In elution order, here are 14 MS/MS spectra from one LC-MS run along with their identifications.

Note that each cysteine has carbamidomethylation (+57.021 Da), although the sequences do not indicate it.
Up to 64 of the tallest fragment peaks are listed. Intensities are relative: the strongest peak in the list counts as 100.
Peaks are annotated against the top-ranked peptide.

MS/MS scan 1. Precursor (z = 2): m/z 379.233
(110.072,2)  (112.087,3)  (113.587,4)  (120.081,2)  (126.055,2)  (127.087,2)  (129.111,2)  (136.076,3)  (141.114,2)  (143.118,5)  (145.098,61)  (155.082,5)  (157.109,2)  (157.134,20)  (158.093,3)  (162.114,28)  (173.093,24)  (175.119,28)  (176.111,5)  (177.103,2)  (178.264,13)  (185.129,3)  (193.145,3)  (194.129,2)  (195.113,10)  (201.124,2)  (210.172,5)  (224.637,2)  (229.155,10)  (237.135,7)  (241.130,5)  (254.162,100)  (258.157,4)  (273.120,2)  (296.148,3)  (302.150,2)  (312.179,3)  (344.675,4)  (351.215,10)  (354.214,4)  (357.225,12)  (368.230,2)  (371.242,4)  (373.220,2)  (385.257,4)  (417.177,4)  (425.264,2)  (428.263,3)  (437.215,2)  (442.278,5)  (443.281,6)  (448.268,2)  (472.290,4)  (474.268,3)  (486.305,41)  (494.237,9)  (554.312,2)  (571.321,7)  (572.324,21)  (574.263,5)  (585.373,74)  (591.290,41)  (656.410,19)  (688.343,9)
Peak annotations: 112.087 = imm R-NH3; 145.098 = a2; 155.082 = b2-H2O; 173.093 = b2; 229.155 = y2; 357.225 = VTR internal; 368.230 = y3-NH3; 385.257 = y3; 428.263 = AVTR internal; 486.305 = y4; 585.373 = y5; 656.410 = y6
Sequences that fit:
* TAVTRPL [90%]
* TAVTRPI [10%]
Mass alone cannot separate the I and L versions.
Molecular formula: C33H60N10O10
Calculated monoisotopic mass: 756.4494 Da
Explained intensity: 38%
Bond coverage: 5 of 6
Species: Rhizobium etli
Residues whose order the peaks leave open: P6-L7
Probable co-eluting peptide: RPPPPPGFDR (3+), giving 175.119 = y1; 254.162 = b2; 351.215 = b3; 437.215 = y3; 448.268 = b4; 494.237 = y4; 591.290 = y5; 688.343 = y6

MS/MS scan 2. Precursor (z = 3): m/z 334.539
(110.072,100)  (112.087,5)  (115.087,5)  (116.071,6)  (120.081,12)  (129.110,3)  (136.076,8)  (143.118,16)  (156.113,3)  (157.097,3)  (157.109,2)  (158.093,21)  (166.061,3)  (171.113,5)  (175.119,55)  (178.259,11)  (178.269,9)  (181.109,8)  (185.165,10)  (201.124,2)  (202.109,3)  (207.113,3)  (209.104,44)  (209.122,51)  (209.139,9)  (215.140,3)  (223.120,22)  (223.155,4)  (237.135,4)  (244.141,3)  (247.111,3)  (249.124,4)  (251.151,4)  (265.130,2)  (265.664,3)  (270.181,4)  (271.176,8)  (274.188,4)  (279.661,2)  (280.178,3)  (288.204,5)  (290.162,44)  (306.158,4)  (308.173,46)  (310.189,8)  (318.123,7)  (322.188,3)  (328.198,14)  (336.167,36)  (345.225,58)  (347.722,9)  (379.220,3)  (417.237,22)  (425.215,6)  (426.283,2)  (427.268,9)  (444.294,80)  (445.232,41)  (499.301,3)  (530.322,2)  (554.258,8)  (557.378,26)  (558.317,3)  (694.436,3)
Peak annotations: 110.072 = imm H; 112.087 = imm R-NH3; 143.118 = AV-CO internal; 157.097 = VG internal; 157.109 = y1-H2O; 158.093 = y1-NH3; 171.113 = AV internal; 175.119 = y1; 181.109 = a2; 209.104 = b2; 209.139 = VH-CO internal; 223.120 = b4++; 223.155 = HL-CO internal; 237.135 = VH internal; 251.151 = HL internal; 270.181 = LVG internal; 271.176 = y2-NH3; 279.661 = b5++; 280.178 = a3; 288.204 = y2; 290.162 = b3-H2O; 308.173 = b3; 328.198 = y3-NH3; 345.225 = y3; 347.722 = y6++; 417.237 = a4; 426.283 = y4-H2O; 427.268 = y4-NH3; 444.294 = y4; 445.232 = b4; 530.322 = a5; 557.378 = y5; 558.317 = b5; 694.436 = y6
Sequences that fit:
* HAVHLVGLR [99%]
Molecular formula: C45H76N16O10
Calculated monoisotopic mass: 1000.5930 Da
Explained intensity: 75%
Bond coverage: 7 of 8
Species: Rhizobium etli
Residues whose order the peaks leave open: H1-A2

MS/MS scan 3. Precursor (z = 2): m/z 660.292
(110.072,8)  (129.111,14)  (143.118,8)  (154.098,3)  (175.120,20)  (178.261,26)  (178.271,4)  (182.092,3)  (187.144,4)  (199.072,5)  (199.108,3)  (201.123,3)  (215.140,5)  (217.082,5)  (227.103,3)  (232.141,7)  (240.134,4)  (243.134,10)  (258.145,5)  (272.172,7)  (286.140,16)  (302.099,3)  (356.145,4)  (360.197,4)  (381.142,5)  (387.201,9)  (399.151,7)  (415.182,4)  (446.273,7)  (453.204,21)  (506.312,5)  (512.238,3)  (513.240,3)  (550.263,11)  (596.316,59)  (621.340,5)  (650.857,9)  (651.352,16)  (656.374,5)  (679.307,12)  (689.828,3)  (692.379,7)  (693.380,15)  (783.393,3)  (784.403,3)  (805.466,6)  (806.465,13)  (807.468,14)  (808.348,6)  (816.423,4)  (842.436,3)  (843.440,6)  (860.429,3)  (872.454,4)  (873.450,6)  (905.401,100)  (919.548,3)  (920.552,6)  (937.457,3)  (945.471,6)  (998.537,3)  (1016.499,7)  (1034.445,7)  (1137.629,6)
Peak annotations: 175.120 = y1; 258.145 = a3; 286.140 = b3; 356.145 = EPE internal; 387.201 = y3; 415.182 = b4; 453.204 = y7++; 512.238 = b5; 550.263 = y4; 679.307 = y5; 808.348 = y6; 905.401 = y7; 1034.445 = y8
Sequences that fit:
* GDLEPEEYPDR [99%]
Molecular formula: C56H82N14O23
Calculated monoisotopic mass: 1318.5677 Da
Explained intensity: 37%
Bond coverage: 7 of 10
Species: Rhizobium etli
Residues whose order the peaks leave open: G1-L3, P9-D10

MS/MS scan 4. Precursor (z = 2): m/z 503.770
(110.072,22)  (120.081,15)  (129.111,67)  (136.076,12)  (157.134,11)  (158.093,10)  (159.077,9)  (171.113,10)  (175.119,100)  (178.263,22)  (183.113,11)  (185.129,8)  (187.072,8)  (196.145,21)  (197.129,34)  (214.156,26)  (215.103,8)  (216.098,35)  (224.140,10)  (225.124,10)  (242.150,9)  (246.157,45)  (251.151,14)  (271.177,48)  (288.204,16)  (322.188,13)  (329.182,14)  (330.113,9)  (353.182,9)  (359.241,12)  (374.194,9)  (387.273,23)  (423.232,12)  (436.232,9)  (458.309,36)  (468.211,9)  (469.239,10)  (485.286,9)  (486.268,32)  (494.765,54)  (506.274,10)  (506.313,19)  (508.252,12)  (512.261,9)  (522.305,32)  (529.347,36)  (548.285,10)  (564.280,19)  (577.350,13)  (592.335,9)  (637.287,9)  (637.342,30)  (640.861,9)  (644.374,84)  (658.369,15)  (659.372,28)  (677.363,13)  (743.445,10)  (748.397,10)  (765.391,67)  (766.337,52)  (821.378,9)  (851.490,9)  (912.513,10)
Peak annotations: 136.076 = imm Y; 158.093 = y1-NH3; 175.119 = y1; 214.156 = a2; 224.140 = b2-H2O; 225.124 = b2-NH3; 242.150 = b2; 246.157 = y2; 353.182 = b3-NH3; 359.241 = y3; 374.194 = y6-H2O++; 468.211 = b4-NH3; 494.765 = p-H2O++; 522.305 = y4; 765.391 = y6
Sequences that fit:
* QIQDYLAR [99%]
Molecular formula: C44H71N13O14
Calculated monoisotopic mass: 1005.5243 Da
Explained intensity: 30%
Bond coverage: 5 of 7
Species: Rhizobium etli
Residues whose order the peaks leave open: Q1-I2, Q3-D4
Probable co-eluting peptide: LHAADEEVDAAVIR (3+), giving 251.151 = b2; 288.204 = y2; 322.188 = b3; 387.273 = y3; 458.309 = y4; 508.252 = b5; 529.347 = y5; 644.374 = y6; 743.445 = y7; 766.337 = b7

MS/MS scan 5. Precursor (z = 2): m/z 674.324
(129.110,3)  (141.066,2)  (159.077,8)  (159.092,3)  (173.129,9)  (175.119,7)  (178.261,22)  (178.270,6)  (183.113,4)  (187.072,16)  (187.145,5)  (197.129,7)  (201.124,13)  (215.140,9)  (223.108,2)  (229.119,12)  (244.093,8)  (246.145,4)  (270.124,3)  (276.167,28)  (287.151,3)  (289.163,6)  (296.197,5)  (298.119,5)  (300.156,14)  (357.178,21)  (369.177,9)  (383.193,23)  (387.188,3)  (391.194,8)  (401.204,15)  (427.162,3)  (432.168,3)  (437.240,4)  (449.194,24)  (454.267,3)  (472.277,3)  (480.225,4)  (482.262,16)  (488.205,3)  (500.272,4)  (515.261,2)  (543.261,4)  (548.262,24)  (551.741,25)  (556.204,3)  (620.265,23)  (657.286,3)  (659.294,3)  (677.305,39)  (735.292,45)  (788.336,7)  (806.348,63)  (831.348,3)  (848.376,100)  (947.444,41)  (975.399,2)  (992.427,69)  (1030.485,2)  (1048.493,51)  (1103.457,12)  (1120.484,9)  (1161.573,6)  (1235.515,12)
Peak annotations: 159.077 = a2; 173.129 = TV-CO internal; 175.119 = y1; 183.113 = TV-H2O internal; 187.072 = b2; 187.145 = IT-CO internal; 197.129 = IT-H2O internal; 201.124 = TV internal; 215.140 = IT internal; 276.167 = y2; 300.156 = b3; 383.193 = b4-H2O; 391.194 = y3; 401.204 = b4; 472.277 = a5; 482.262 = b5-H2O; 500.272 = b5; 620.265 = y5; 735.292 = y6; 831.348 = y7-NH3; 848.376 = y7; 947.444 = y8; 1030.485 = y9-H2O; 1048.493 = y9; 1161.573 = y10
Sequences that fit:
* GEITVLDNDDTR [99%]
Molecular formula: C54H90N16O24
Calculated monoisotopic mass: 1346.6314 Da
Explained intensity: 51%
Bond coverage: 9 of 11
Species: Rhizobium etli
Residues whose order the peaks leave open: G1-E2, N8-D9
Probable co-eluting peptide: LDQWEEVCNR (2+), giving 229.119 = b2; 289.163 = y2; 357.178 = b3; 449.194 = y3; 543.261 = b4; 548.262 = y4; 677.305 = y5; 806.348 = y6; 992.427 = y7; 1120.484 = y8; 1235.515 = y9

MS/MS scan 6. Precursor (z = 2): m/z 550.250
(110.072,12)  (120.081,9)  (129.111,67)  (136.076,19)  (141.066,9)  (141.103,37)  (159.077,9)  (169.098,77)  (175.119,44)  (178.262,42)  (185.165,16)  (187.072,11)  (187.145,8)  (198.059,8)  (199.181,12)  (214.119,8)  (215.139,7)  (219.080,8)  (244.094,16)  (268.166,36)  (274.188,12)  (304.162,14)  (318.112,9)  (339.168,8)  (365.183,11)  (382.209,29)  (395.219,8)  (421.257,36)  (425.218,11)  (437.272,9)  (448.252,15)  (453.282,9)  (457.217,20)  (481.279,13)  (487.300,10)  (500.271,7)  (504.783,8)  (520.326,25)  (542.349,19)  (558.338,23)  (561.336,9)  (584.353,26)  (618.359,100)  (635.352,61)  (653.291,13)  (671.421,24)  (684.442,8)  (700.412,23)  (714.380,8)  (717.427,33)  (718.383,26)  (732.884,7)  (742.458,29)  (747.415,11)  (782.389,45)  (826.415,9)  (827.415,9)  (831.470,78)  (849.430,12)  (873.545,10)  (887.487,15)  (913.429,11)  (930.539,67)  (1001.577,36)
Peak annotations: 120.081 = imm F; 159.077 = a2; 175.119 = y1; 187.072 = b2; 274.188 = y2; 318.112 = b3; 421.257 = y3; 425.218 = y7-CH4SO++; 457.217 = y7++; 520.326 = y4; 635.352 = y5; 782.389 = y6; 849.430 = y7-CH4SO; 913.429 = y7
Sequences that fit:
* ADMM[Oxidation]DVFVR [99%]
Molecular formula: C46H74N12O15S2
Calculated monoisotopic mass: 1098.4838 Da
Explained intensity: 22%
Bond coverage: 7 of 8
Species: Rhizobium etli
Residues whose order the peaks leave open: A1-D2
Probable co-eluting peptide: ENIALALQAR (2+), giving 244.094 = b2; 487.300 = y4; 558.338 = y5; 671.421 = y6; 742.458 = y7

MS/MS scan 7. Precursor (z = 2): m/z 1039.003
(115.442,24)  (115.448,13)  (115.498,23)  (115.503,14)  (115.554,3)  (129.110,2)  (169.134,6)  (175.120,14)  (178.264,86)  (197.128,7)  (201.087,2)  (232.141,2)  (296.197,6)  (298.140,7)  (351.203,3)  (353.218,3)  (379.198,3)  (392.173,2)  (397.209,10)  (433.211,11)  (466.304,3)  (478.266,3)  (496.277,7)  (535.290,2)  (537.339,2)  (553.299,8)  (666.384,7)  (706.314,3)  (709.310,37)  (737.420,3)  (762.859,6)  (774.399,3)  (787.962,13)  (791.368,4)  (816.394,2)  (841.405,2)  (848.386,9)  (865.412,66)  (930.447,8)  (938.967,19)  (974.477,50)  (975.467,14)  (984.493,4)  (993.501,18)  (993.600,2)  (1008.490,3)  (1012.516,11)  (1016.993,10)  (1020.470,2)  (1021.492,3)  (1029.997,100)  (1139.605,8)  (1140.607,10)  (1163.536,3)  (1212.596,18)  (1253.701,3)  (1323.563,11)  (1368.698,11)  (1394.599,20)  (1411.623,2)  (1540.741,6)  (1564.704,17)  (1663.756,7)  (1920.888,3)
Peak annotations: 169.134 = PV-CO internal; 175.120 = y1; 197.128 = PV internal; 201.087 = b2; 232.141 = y2; 296.197 = PVV internal; 298.140 = b3; 353.218 = PVVG internal; 379.198 = b4-H2O; 392.173 = y3; 397.209 = b4; 466.304 = PVVGI internal; 478.266 = b5-H2O; 496.277 = b5; 535.290 = b6-H2O; 537.339 = PVVGIA internal; 553.299 = b6; 666.384 = b7; 706.314 = y12++; 709.310 = y6; 737.420 = b8; 762.859 = y13++; 791.368 = y14++; 848.386 = y7-NH3; 865.412 = y7; 930.447 = y17-NH3++; 938.967 = y17++; 974.477 = y18++; 1029.997 = p-H2O++; 1163.536 = y10-NH3; 1212.596 = b12; 1323.563 = y11-NH3; 1368.698 = b13; 1394.599 = y12-NH3; 1411.623 = y12; 1564.704 = y14-NH3
Sequences that fit:
* EAPVVGIACTVDRPGYCGR [99%]
Molecular formula: C87H141N27O28S2
Calculated monoisotopic mass: 2075.9881 Da
Explained intensity: 61%
Bond coverage: 13 of 18
Species: Rhizobium etli
Residues whose order the peaks leave open: C9-D12, P14-Y16

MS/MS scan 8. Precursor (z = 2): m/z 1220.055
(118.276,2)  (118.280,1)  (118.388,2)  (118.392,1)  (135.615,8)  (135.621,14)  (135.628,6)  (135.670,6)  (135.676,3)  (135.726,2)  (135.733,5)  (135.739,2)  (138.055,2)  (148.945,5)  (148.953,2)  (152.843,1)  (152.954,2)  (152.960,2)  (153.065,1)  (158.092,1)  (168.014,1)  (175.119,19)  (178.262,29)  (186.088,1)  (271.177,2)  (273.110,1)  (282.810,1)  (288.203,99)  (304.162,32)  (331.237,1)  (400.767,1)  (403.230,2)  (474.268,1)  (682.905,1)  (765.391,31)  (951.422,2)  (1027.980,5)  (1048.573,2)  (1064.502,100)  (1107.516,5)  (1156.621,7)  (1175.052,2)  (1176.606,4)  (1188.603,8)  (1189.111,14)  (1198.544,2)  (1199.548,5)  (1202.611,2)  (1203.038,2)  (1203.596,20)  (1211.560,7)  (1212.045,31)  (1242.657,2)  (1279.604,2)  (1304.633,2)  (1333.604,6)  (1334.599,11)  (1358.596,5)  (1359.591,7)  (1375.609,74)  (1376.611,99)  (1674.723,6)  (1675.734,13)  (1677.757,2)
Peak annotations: 158.092 = a2; 175.119 = y1; 186.088 = b2; 271.177 = y2-NH3; 288.203 = y2; 403.230 = y3; 474.268 = y4; 765.391 = y6; 1064.502 = y9; 1333.604 = y12; 1375.609 = b13; 1376.611 = b13 iso1; 1674.723 = b16
Sequences that fit:
* NAAEFCGTVRPGDPSDYQADIR [90%]
Molecular formula: C102H155N31O37S
Calculated monoisotopic mass: 2438.0921 Da
Explained intensity: 60%
Bond coverage: 8 of 21
Species: Rhizobium etli
Residues whose order the peaks leave open: N1-A2, A3-R10, P11-D13, P14-D16, Y17-Q18

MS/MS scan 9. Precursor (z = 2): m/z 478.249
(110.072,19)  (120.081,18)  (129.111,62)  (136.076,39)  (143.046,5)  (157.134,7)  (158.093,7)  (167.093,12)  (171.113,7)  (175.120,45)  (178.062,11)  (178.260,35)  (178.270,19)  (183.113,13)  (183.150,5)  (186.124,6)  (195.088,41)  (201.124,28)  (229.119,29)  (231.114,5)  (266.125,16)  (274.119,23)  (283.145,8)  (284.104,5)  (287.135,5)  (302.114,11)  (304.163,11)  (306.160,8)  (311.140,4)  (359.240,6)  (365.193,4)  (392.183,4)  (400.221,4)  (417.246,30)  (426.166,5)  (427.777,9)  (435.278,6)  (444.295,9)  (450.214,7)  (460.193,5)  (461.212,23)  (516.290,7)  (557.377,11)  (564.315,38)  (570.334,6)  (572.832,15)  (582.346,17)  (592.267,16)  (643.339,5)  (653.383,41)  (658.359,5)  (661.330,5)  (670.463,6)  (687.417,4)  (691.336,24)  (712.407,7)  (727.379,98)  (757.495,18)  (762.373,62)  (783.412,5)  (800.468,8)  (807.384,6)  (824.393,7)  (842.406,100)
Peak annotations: 120.081 = imm F; 136.076 = imm Y; 158.093 = y1-NH3; 175.120 = y1; 201.124 = a2; 229.119 = b2; 283.145 = YF-CO internal; 287.135 = y2-NH3; 304.163 = y2; 311.140 = YF internal; 392.183 = b3; 400.221 = y3-NH3; 417.246 = y3; 426.166 = DYF internal; 564.315 = y4; 727.379 = y5; 824.393 = y6-H2O; 842.406 = y6
Sequences that fit:
* IDYFLER [99%]
Molecular formula: C45H66N10O13
Calculated monoisotopic mass: 954.4811 Da
Explained intensity: 43%
Bond coverage: 6 of 6
Species: Rhizobium etli
Residues whose order the peaks leave open: none

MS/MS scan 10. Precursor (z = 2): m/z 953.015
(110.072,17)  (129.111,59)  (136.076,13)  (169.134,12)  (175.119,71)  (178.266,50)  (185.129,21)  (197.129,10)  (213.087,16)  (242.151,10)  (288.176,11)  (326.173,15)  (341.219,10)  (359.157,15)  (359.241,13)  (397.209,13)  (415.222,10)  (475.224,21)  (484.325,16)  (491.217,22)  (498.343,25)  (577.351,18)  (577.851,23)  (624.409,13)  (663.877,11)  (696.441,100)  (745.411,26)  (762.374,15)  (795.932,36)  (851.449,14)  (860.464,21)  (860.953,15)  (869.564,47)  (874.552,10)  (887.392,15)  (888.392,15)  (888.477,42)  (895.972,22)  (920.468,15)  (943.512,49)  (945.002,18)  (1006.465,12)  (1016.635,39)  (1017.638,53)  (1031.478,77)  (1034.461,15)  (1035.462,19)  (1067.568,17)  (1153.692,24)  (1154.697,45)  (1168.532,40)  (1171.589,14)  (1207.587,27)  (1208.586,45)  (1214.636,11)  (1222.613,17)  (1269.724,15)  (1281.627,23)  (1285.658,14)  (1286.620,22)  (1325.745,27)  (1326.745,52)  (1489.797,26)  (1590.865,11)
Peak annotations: 110.072 = imm H; 175.119 = y1; 242.151 = b2; 341.219 = b3; 624.409 = b6; 762.374 = y8; 874.552 = b8; 1031.478 = y11; 1168.532 = y12; 1281.627 = y13
Sequences that fit:
* QLVIAVLHPGDGSGSALDR [90%]
Molecular formula: C82H137N25O27
Calculated monoisotopic mass: 1904.0116 Da
Explained intensity: 18%
Bond coverage: 7 of 18
Species: Rhizobium etli
Residues whose order the peaks leave open: Q1-L2, I4-V6, P9-D11, G12-D18

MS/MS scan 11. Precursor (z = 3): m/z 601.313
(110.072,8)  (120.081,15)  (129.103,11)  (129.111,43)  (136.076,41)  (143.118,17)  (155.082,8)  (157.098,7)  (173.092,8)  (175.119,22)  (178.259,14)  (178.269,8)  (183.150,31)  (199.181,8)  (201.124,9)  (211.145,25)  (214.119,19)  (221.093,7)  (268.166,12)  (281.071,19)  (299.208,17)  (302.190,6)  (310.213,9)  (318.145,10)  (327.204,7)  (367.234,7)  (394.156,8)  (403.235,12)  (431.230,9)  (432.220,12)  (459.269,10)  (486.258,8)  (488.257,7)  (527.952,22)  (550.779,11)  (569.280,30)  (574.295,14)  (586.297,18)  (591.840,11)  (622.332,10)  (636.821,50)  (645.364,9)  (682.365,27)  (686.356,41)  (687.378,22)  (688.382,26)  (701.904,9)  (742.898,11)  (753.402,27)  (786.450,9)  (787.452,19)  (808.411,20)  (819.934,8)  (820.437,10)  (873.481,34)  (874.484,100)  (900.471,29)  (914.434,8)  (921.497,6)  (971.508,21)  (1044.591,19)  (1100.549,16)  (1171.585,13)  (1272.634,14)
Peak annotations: 110.072 = imm H; 120.081 = imm F; 136.076 = imm Y; 175.119 = y1; 221.093 = b2; 268.166 = GPL internal; 310.213 = PLV internal; 318.145 = b3; 367.234 = GPLV internal; 403.235 = a4; 431.230 = b4; 432.220 = y3; 486.258 = y8++; 527.952 = y14+++; 550.779 = y9++; 569.280 = y4; 586.297 = y10++; 636.821 = y11++; 682.365 = y5; 686.356 = y12++; 742.898 = y13++; 753.402 = y6; 819.934 = y15++; 820.437 = y15++ iso1; 900.471 = y7; 971.508 = y8; 1100.549 = y9; 1171.585 = y10; 1272.634 = y11
Sequences that fit:
* YGPLVTAEAFALHQER [99%]
Molecular formula: C82H124N22O24
Calculated monoisotopic mass: 1800.9159 Da
Explained intensity: 46%
Bond coverage: 14 of 15
Species: Rhizobium etli
Residues whose order the peaks leave open: Q14-E15

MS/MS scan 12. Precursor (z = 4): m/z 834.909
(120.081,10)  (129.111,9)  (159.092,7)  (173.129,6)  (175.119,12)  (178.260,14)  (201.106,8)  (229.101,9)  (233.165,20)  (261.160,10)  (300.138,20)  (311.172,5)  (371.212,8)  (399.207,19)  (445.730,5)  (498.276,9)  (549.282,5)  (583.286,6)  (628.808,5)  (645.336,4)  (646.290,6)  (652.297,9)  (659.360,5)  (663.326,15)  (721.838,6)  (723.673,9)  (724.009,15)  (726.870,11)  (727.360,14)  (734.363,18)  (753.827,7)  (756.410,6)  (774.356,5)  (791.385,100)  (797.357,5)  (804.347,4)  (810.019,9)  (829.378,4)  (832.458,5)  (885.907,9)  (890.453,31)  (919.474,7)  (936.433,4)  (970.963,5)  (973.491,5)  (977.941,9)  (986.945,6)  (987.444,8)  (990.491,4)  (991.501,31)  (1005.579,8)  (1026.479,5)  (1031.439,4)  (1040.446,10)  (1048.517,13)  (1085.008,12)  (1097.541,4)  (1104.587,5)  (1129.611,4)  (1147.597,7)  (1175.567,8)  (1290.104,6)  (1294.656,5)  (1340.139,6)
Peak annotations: 120.081 = imm F; 175.119 = y1; 201.106 = PM-CO internal; 229.101 = PM internal; 233.165 = a2; 261.160 = b2; 300.138 = PMA internal; 399.207 = PMAV internal; 445.730 = y8++; 498.276 = PMAVV internal; 549.282 = y4; 645.336 = y12-NH3++; 659.360 = b6; 663.326 = y5; 734.363 = y6; 774.356 = y7-NH3; 791.385 = y7; 890.453 = y8; 973.491 = y9-H2O; 991.501 = y9; 1104.587 = y10; 1175.567 = y22++; 1290.104 = y25++
Sequences that fit:
* IFPMAVVGGDPQSVHHGGEDTTLTVGANCTIR [90%]
Molecular formula: C142H226N42O47S2
Calculated monoisotopic mass: 3335.6027 Da
Explained intensity: 54%
Bond coverage: 12 of 31
Species: Rhizobium etli
Residues whose order the peaks leave open: I1-F2, P3-V6, G8-D10, P11-T22, C29-I31

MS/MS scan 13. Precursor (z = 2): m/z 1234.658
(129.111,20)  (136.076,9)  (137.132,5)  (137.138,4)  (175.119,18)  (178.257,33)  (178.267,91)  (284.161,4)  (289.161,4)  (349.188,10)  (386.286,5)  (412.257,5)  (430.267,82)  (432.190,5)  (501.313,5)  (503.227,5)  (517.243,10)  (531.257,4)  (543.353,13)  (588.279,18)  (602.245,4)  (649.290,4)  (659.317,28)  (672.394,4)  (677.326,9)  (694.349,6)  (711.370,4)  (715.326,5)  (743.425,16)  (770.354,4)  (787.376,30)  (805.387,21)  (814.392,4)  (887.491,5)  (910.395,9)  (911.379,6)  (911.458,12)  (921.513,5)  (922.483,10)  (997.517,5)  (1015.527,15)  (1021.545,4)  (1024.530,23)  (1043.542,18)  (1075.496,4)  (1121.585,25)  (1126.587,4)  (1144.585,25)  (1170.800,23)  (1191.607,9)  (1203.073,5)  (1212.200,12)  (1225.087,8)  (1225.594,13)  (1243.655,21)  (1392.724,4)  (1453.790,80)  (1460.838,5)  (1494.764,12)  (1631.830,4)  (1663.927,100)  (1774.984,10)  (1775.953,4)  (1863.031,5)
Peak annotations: 136.076 = imm Y; 284.161 = PSV internal; 412.257 = y4-H2O; 430.267 = y4; 517.243 = b6-H2O; 543.353 = y5; 588.279 = b7-H2O; 659.317 = b8-H2O; 672.394 = y6; 677.326 = b8; 743.425 = y7; 787.376 = b9-H2O; 805.387 = b9; 887.491 = y17-H2O++; 997.517 = b11-H2O; 1015.527 = b11; 1043.542 = y10; 1126.587 = y11-H2O; 1144.585 = y11; 1243.655 = y12; 1453.790 = y14; 1663.927 = y16; 1863.031 = y18
Sequences that fit:
* GVGYGTAAQPLPIVTGQDAEIPSVK [90%]
Molecular formula: C110H178N28O36
Calculated monoisotopic mass: 2467.2959 Da
Explained intensity: 54%
Bond coverage: 11 of 24
Species: Rhizobium etli
Residues whose order the peaks leave open: G1-A7, P10-L11, P12-I13, G16-D18, P22-K25

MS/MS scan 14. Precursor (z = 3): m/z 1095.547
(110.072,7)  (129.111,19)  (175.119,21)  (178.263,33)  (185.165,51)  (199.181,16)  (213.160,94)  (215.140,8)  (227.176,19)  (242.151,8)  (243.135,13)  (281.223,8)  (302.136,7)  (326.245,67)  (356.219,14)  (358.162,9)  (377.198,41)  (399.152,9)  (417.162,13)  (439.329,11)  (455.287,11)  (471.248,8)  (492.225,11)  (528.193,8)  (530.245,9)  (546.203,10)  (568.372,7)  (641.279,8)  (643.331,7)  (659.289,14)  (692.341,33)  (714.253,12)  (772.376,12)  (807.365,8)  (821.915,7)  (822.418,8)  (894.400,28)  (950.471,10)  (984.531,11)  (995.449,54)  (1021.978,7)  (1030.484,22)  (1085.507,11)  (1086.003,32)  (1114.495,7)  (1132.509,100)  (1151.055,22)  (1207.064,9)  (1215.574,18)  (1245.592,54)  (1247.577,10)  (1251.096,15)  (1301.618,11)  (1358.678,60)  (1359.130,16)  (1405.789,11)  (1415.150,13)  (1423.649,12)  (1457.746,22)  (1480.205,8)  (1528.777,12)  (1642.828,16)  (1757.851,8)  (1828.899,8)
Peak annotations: 110.072 = imm H; 175.119 = y1; 185.165 = a2; 199.181 = IL-CO internal; 213.160 = b2; 215.140 = LE-CO internal; 227.176 = IL internal; 242.151 = IQ internal; 243.135 = LE internal; 302.136 = TAE internal; 326.245 = b3; 356.219 = ILE internal; 358.162 = LED internal; 377.198 = y3; 417.162 = EDTA internal; 439.329 = b4; 455.287 = VILE internal; 471.248 = ILED internal; 492.225 = y4; 568.372 = b5; 692.341 = y6; 807.365 = y7; 821.915 = y15++; 822.418 = y15++ iso1; 894.400 = y8; 950.471 = y18++; 984.531 = b9; 995.449 = y9; 1021.978 = y19-NH3++; 1030.484 = y19++; 1085.507 = y20-H2O++; 1086.003 = y20-NH3++; 1114.495 = y10-H2O; 1132.509 = y10; 1151.055 = y21++; 1207.064 = y22-NH3++; 1215.574 = y22++; 1245.592 = y11; 1251.096 = y23++; 1301.618 = y24++; 1358.678 = y12; 1359.130 = y25++; 1415.150 = y26-NH3++; 1423.649 = y26++; 1457.746 = y13; 1480.205 = y27++; 1528.777 = y14; 1757.851 = y16; 1828.899 = y17
Sequences that fit:
* LVILEDTAEIQCAADNAVLLHTSDTVDMAR [99%]
Molecular formula: C138H230N38O50S2
Calculated monoisotopic mass: 3283.6064 Da
Explained intensity: 85%
Bond coverage: 25 of 29
Species: Rhizobium etli
Residues whose order the peaks leave open: L1-V2, I10-Q11, T25-V26, M28-A29

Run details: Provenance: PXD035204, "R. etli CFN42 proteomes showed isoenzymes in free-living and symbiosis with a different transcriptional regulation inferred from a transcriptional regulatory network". Sample from Rhizobium etli CFN 42. enzyme=trypsin. Run on LTQ, fragmented with HCD.